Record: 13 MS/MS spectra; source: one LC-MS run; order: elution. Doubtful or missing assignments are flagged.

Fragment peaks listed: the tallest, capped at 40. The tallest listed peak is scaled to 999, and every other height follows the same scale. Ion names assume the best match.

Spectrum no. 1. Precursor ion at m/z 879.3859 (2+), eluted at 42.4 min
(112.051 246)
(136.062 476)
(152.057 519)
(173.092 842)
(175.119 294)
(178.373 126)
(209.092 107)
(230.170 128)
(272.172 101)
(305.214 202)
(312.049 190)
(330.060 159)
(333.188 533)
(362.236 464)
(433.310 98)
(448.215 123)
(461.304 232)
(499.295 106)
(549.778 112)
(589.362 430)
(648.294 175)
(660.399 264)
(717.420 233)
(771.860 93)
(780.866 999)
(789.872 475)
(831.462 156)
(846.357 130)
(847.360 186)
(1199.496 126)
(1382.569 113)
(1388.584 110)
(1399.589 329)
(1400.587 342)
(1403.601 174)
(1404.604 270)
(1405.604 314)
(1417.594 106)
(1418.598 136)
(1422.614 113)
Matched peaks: [(173.09, "y2 +PG"), (362.24, "b1 +[TMTpro]-G"), (461.30, "b2 +V"), (589.36, "b3 +Q"), (660.40, "b4 +A"), (717.42, "b5 +G"), (831.46, "b6 +N"), (1199.50, "y13-H3PO4"), (433.31, "a2"), (305.21, "cleaved tag")]
Rank 1: [TMTpro]-GVQAGNS[Phospho]DTEGGQPG
Reliability: 50%
Also possible: [TMTpro]-GVQAGNSDT[Phospho]EGGQPG (50%)
The peaks do not settle the modification site.
Species: Mus musculus

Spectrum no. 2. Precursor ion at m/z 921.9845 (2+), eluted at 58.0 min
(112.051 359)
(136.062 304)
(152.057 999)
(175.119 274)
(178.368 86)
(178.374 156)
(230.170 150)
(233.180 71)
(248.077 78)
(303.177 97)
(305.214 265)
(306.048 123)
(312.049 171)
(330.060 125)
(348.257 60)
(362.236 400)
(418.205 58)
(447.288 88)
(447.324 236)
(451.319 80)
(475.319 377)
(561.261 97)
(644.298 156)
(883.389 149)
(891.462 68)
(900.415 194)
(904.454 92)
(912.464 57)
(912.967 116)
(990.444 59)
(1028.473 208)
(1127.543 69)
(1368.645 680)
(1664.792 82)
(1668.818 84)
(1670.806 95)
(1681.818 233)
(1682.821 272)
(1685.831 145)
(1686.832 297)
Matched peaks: [(175.12, "y1 +R"), (900.42, "y10"), (1028.47, "y12 +GA"), (1127.54, "y13 +V"), (1368.65, "y16 +P[Oxidation]GA"), (362.24, "b1 +[TMTpro]-G"), (475.32, "b2 +I"), (883.39, "y10-NH3"), (447.32, "a2"), (305.21, "cleaved tag")]
Rank 1: [TMTpro]-GIP[Oxidation]GAVGAP[Oxidation]GPAGASGDR
Reliability: 35%

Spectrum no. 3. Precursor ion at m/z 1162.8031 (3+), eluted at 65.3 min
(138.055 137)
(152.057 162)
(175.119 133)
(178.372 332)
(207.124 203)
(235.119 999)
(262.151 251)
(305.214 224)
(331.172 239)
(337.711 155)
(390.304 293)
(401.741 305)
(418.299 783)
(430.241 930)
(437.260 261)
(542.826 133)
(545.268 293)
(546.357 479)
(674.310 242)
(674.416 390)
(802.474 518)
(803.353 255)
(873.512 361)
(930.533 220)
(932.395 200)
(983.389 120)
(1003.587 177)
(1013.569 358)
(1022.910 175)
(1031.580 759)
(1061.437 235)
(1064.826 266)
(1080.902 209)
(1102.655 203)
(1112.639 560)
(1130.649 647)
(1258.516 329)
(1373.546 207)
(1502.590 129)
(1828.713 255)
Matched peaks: [(175.12, "y1 +R"), (262.15, "y2 +S"), (418.30, "b1 +[TMTpro]-I"), (546.36, "b2 +Q"), (674.42, "b3 +Q"), (802.47, "b4 +Q"), (873.51, "b5 +A"), (930.53, "b6 +G"), (1031.58, "b7 +T"), (1130.65, "b8 +V"), (331.17, "y3-H3PO4"), (430.24, "y4-H3PO4"), (545.27, "y5-H3PO4"), (674.31, "y6-H3PO4"), (803.35, "y7-H3PO4"), (932.40, "y8-H3PO4"), (1061.44, "y9-H3PO4"), (1013.57, "b7-H2O"), (1112.64, "b8-H2O"), (390.30, "a1"), (1003.59, "a7"), (1102.66, "a8"), (207.12, "internal PH-CO"), (235.12, "internal PH"), (305.21, "cleaved tag")]
Rank 1: [TMTpro]-IQQQAGTVPHS[Phospho]QEEDS[Phospho]QEEEEDVS[Phospho]SR
Reliability: 80%
Also possible: [TMTpro]-IQQQAGTVPHS[Phospho]QEEDS[Phospho]QEEEEDVSS[Phospho]R (5%)
The peaks do not settle the modification site.
Species: Mus musculus

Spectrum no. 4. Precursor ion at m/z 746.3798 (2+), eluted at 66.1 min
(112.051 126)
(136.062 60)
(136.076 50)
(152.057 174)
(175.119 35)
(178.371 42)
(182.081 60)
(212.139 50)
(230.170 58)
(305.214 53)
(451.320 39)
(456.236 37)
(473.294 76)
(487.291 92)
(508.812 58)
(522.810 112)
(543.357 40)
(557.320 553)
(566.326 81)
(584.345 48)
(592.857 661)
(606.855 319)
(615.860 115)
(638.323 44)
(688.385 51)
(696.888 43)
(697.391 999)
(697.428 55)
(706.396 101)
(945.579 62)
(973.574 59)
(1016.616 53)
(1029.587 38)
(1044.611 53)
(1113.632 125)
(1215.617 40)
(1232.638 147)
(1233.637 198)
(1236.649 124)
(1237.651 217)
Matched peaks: [(182.08, "y1 +Y"), (973.57, "b7"), (487.29, "b7(2+)"), (1044.61, "b8 +A"), (522.81, "b8(2+)"), (543.36, "b2-NH3"), (1113.63, "b9-H3PO4"), (557.32, "b9-H3PO4(2+)"), (606.86, "b10-H3PO4(2+)"), (945.58, "a7"), (1016.62, "a8"), (697.39, "precursor-H3PO4(2+)"), (136.08, "Y immonium"), (305.21, "cleaved tag")]
Rank 1: [TMTpro]-VRPASSAAS[Phospho]VY
Reliability: 75%

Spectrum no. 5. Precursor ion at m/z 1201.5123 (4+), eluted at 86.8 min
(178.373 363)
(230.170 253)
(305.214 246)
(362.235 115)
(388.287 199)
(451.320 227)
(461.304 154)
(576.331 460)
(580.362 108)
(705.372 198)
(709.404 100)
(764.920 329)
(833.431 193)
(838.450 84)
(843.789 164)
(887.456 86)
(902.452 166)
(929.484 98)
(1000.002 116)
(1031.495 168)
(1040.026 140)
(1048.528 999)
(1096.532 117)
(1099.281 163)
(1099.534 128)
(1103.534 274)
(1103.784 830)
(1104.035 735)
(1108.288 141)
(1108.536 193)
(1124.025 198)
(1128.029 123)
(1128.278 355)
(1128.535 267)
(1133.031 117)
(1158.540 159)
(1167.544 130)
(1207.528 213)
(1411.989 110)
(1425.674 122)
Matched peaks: [(451.32, "y1 +K[TMTpro]"), (580.36, "y2 +E"), (709.40, "y3 +E"), (838.45, "y4 +E"), (1096.53, "y6 +EE"), (764.92, "y7(2+) +K[TMTpro]"), (1000.00, "y11(2+)"), (1048.53, "y12(2+) +P"), (929.48, "y15(3+) +EEK[TMTpro]"), (362.24, "b1 +[TMTpro]-G"), (461.30, "b2 +V"), (576.33, "b3 +D"), (705.37, "b4 +E"), (833.43, "b5 +Q"), (902.45, "b6-H3PO4"), (1031.50, "b7-H3PO4"), (305.21, "cleaved tag")]
Rank 1: [TMTpro]-GVDEQS[Phospho]ES[Phospho]S[Phospho]EES[Phospho]EEEK[TMTpro]PPEEDK[TMTpro]EEEEEK[TMTpro]
Reliability: 95%
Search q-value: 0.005
Species: Mus musculus
Order not shown by the fragments: S6-E13, E14-K16, P18-D21

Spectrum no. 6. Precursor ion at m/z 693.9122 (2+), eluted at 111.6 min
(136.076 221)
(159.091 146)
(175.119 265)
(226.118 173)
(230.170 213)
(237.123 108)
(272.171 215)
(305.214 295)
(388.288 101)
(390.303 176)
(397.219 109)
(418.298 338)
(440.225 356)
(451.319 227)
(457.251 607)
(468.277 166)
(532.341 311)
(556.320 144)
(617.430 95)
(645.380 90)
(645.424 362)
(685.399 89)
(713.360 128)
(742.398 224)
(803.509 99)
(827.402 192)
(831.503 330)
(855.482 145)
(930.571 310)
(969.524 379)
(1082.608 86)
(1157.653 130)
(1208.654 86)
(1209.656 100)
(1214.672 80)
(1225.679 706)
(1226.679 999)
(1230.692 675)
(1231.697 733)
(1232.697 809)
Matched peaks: [(175.12, "y1 +R"), (457.25, "y4 +PQG"), (556.32, "y5 +V"), (742.40, "y6 +W"), (855.48, "y7 +I"), (969.52, "y8 +N"), (418.30, "b1 +[TMTpro]-L"), (532.34, "b2 +N"), (645.42, "b3 +I"), (831.50, "b4 +W"), (930.57, "b5 +V"), (440.23, "y4-NH3"), (390.30, "a1"), (617.43, "a3"), (803.51, "a4"), (685.40, "precursor-NH3(2+)"), (159.09, "W immonium"), (305.21, "cleaved tag")]
Rank 1: [TMTpro]-LNIWVPQGR
Reliability: 99%
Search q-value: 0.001
Species: Mus musculus
Order not shown by the fragments: P6-G8

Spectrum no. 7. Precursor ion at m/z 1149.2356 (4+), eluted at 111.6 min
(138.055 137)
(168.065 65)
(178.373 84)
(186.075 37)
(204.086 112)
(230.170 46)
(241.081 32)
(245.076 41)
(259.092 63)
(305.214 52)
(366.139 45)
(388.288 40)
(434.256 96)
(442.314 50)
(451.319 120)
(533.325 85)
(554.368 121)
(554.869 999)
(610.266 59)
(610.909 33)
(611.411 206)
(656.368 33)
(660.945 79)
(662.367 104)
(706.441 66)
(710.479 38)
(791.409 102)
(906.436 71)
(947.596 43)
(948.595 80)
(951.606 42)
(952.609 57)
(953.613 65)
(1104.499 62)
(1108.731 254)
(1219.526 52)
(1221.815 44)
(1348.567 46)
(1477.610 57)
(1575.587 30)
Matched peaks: [(451.32, "y1 +K[TMTpro]"), (442.31, "y2(2+) +K[TMTpro]"), (1108.73, "y4 +PQ"), (554.87, "y4(2+)"), (1221.82, "y5 +I"), (611.41, "y5(2+)"), (660.95, "y6(2+) +V"), (710.48, "y7(2+) +V"), (434.26, "b1 +[TMTpro]-E"), (533.33, "b2 +V"), (662.37, "b3 +E"), (791.41, "b4 +E"), (906.44, "b5 +D"), (1575.59, "b10"), (1104.50, "b7-H3PO4"), (1219.53, "b8-H3PO4"), (1348.57, "b9-H3PO4"), (1477.61, "b10-H3PO4"), (241.08, "internal EE-H2O"), (245.08, "internal ED"), (259.09, "internal EE"), (305.21, "cleaved tag")]
Rank 1: [TMTpro]-EVEEDS[Phospho]EDEEMS[Phospho]EDEDDS[Phospho]SGEEEVVIPQK[TMTpro]K[TMTpro]
Reliability: 35%
Also possible: [TMTpro]-EVEEDS[Phospho]EDEEMS[Phospho]EDEDDSS[Phospho]GEEEVVIPQK[TMTpro]K[TMTpro] (35%); [TMTpro]-EVEEDS[Phospho]EDEEMSEDEDDS[Phospho]S[Phospho]GEEEVVIPQK[TMTpro]K[TMTpro] (25%)
The peaks do not settle the modification site.
Species: Mus musculus

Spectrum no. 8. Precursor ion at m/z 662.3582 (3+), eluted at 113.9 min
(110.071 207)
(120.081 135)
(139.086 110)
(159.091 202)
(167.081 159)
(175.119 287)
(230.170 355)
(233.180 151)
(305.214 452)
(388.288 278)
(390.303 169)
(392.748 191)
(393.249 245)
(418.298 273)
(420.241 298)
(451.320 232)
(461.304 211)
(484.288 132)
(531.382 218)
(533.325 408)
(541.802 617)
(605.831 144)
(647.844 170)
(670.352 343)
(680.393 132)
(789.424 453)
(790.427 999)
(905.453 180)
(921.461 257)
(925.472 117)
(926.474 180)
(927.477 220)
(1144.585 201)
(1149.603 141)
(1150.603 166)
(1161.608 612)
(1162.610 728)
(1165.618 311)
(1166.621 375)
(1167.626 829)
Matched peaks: [(451.32, "y1 +K[TMTpro]"), (420.24, "b1 +[TMTpro]-D"), (533.33, "b2 +L"), (680.39, "b3 +F"), (921.46, "b6 +S[Dehydrated]DG"), (110.07, "H immonium"), (120.08, "F immonium"), (305.21, "cleaved tag")]
Rank 1: [TMTpro]-DLFS[Dehydrated]DGHSEFLK[TMTpro]
Reliability: 30%

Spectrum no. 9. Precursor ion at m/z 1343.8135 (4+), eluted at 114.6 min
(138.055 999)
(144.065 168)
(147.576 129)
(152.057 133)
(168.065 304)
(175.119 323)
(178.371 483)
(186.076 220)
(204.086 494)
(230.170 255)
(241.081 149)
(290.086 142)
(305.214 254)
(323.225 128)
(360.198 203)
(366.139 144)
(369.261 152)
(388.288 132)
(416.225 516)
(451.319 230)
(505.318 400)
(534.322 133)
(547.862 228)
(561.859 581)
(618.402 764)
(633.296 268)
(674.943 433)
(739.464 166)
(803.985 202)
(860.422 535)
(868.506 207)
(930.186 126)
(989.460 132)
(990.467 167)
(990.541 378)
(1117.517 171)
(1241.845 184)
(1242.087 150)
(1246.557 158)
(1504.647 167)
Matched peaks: [(175.12, "y1 +R"), (360.20, "y3 +NA"), (633.30, "y6 +GSE"), (860.42, "y9 +GGL"), (989.46, "y10 +E"), (1117.52, "y11 +Q"), (1246.56, "y12 +E"), (1504.65, "y14 +EE"), (369.26, "b1(2+) +[TMTpro]-K[TMTpro]"), (505.32, "b4(2+) +QSG"), (561.86, "b5(2+) +L"), (618.40, "b6(2+) +L"), (674.94, "b7(2+) +L"), (739.46, "b8(2+) +E"), (803.99, "b9(2+) +E"), (868.51, "b10(2+) +E"), (990.54, "b12(2+) +ED"), (305.21, "cleaved tag")]
Rank 1: [TMTpro]-K[TMTpro]QSGLLLEEEEDGK[TMTpro]EDS[Phospho]GGS[Phospho]S[Phospho]S[Phospho]EEDEEEQEGGLGSENAR
Reliability: 80%

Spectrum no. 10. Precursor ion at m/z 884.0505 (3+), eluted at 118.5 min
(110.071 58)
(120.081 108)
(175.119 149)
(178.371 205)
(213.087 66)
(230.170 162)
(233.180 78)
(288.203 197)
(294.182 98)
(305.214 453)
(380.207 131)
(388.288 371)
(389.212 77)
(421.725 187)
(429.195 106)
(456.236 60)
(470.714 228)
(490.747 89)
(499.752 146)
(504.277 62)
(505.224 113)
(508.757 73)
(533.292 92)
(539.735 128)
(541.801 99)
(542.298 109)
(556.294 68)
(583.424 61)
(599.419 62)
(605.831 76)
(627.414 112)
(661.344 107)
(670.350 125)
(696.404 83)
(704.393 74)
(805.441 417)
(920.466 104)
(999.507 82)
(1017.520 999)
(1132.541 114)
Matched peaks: [(175.12, "y1 +R"), (288.20, "y2 +L"), (504.28, "y4 +SE"), (704.39, "y6 +SL"), (805.44, "y7 +T"), (920.47, "y8 +D"), (1017.52, "y9 +P"), (1132.54, "y10 +D"), (429.20, "b5(2+)"), (999.51, "y9-H2O"), (294.18, "b3-H3PO4(2+)"), (380.21, "b5-H3PO4(2+)"), (470.71, "b6-H3PO4(2+)"), (213.09, "internal DP"), (305.21, "cleaved tag")]
Rank 1: [TMTpro]-RGS[Phospho]GDT[Phospho]SS[Phospho]LIDPDTSLSELR
Reliability: 55%
Also possible: [TMTpro]-RGS[Phospho]GDT[Phospho]S[Phospho]SLIDPDTSLSELR (40%); [TMTpro]-RGS[Phospho]GDTS[Phospho]S[Phospho]LIDPDTSLSELR (5%)
The peaks do not settle the modification site.
Species: Mus musculus

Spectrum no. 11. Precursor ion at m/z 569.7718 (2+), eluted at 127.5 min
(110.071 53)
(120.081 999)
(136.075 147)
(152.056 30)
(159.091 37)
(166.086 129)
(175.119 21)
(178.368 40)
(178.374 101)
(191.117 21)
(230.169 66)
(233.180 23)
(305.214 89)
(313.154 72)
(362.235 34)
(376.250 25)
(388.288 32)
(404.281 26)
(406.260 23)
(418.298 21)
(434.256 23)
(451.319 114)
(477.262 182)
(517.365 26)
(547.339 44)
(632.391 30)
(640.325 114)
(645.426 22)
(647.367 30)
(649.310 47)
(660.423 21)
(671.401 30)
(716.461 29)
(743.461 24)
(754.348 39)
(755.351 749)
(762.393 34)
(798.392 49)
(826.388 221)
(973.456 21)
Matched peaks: [(166.09, "y1 +F"), (313.15, "y2 +F"), (362.24, "b1 +[TMTpro]-G"), (477.26, "b2 +D"), (640.33, "b3 +Y"), (755.35, "b4 +D"), (826.39, "b5 +A"), (973.46, "b6 +F"), (798.39, "a5"), (120.08, "F immonium"), (136.08, "Y immonium"), (305.21, "cleaved tag")]
Rank 1: [TMTpro]-GDYDAFF
Reliability: 98%
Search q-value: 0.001
Species: Mus musculus
Order not shown by the fragments: none

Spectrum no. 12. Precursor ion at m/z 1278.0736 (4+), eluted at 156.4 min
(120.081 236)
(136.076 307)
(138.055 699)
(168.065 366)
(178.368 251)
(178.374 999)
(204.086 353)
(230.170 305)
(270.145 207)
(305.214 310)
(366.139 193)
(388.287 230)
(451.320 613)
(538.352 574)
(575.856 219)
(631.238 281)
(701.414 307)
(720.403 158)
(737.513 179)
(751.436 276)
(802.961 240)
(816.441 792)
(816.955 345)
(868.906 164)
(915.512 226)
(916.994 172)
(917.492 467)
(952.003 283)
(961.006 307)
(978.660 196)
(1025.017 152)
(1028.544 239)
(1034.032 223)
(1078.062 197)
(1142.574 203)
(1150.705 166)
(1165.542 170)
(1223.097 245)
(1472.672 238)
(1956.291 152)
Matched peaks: [(451.32, "y1 +K[TMTpro]"), (538.35, "y2 +S"), (701.41, "y3 +Y"), (816.44, "y4 +D"), (915.51, "y5 +V"), (737.51, "b1 +[TMTpro]-K[TMTpro]"), (978.66, "b3 +QL"), (1150.71, "b5 +GD"), (575.86, "b5(2+)"), (751.44, "b8(2+) +FFG"), (816.96, "b9(2+) +M"), (917.49, "b11(2+) +SN"), (961.01, "b12(2+) +S"), (1078.06, "b14(2+) +YA"), (1142.57, "b15(2+) +E"), (1472.67, "y10-H3PO4"), (952.00, "b12-H2O(2+)"), (1034.03, "b13-NH3(2+)"), (270.15, "internal PAT"), (631.24, "internal PATMDD"), (120.08, "F immonium"), (136.08, "Y immonium"), (305.21, "cleaved tag")]
Rank 1: [TMTpro]-K[TMTpro]QLGDFFGMSNSYAEC[Carbamidomethyl]YPATMDDMAVDS[Phospho]DEEVDYSK[TMTpro] selected as M+1
Reliability: 80%

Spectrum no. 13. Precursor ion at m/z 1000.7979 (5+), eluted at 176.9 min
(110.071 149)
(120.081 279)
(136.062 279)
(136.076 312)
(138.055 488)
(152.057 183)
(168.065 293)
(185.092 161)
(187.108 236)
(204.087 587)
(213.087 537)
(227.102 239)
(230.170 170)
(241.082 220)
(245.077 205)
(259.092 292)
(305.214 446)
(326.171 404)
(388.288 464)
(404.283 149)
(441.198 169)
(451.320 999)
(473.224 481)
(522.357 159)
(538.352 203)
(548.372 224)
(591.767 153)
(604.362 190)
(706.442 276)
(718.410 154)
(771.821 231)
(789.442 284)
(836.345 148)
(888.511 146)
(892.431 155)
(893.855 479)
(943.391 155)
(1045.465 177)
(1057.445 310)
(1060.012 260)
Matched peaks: [(473.22, "y4"), (1045.47, "b6"), (591.77, "b7(2+) +H"), (771.82, "b11(2+)"), (836.35, "b12(2+) +E"), (893.86, "b13(2+) +D"), (943.39, "b14(2+) +V"), (1057.45, "b16(2+) +DL"), (326.17, "internal DLP"), (441.20, "internal PEVD"), (110.07, "H immonium"), (120.08, "F immonium"), (305.21, "cleaved tag")]
Rank 1: [TMTpro]-FSEMMDHMGGDEDVDLPEVDGADDDS[Phospho]QDS[Phospho]DDEK[TMTpro]MPDLE selected as M+1
Reliability: 60%

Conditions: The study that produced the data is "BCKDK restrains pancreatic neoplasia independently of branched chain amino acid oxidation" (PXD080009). The sample is from Mus musculus. Pancreas ground under liquid nitrogen, lysed with SDC, S-trap tryptic digestion, TMTpro 16-plex labelling, Fe-NTA phosphopeptide enrichment, nanoLC Orbitrap Fusion Lumos with FAIMS, DDA hrMS2. Sample conditions: material: pancreas tissue; extract: phosphopeptide enrichment (Fe-NTA). Digested with trypsin. The measurements used Orbitrap Fusion Lumos as the mass spectrometer and HCD for fragmentation.